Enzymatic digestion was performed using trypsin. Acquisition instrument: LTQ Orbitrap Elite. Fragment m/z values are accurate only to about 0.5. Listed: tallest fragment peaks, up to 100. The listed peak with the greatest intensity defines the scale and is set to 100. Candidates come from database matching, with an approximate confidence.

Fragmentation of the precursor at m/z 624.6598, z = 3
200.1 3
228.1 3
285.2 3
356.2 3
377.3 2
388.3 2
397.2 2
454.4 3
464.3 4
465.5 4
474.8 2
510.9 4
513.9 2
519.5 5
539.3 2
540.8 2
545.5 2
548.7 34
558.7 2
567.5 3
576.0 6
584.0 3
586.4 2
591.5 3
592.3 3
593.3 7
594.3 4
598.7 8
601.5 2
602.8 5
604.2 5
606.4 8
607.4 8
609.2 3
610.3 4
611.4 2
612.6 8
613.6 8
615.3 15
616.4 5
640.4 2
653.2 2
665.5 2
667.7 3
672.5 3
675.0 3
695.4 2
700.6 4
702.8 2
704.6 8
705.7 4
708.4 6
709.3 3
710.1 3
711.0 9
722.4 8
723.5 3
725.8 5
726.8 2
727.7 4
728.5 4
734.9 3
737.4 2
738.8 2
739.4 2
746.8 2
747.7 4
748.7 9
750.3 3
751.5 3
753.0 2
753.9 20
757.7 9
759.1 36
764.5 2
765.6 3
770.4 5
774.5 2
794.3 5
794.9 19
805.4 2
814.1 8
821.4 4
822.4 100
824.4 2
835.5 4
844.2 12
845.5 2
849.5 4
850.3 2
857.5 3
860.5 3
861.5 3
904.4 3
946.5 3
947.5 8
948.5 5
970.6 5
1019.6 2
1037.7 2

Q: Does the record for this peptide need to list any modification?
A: No, none to report.

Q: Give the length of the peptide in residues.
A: The peptide has 18 residues.

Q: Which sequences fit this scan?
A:
- GQVAPANKTGILEESMAR | very strong

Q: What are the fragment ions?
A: b3 285.2, b4 356.2, y3 377.3, y4 464.3, y5 593.3, y6 722.4, y6 isotope 723.5, b15++ 748.7, y14++ 759.1, y15++ 794.9, y7 835.5, y16++ 844.2, b11 1037.7

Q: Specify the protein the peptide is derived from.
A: Synaptopodin (Synpo, Q8CC35), residues 587 to 604.

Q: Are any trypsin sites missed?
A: Total missed: 1 (after K8).

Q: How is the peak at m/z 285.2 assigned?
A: For m/z 285.2, the assignment is b3: the first 3 residues (GQV), charge 1+.

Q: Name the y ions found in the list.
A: y3, y4, y5, y6, y7, y14, y15 and y16.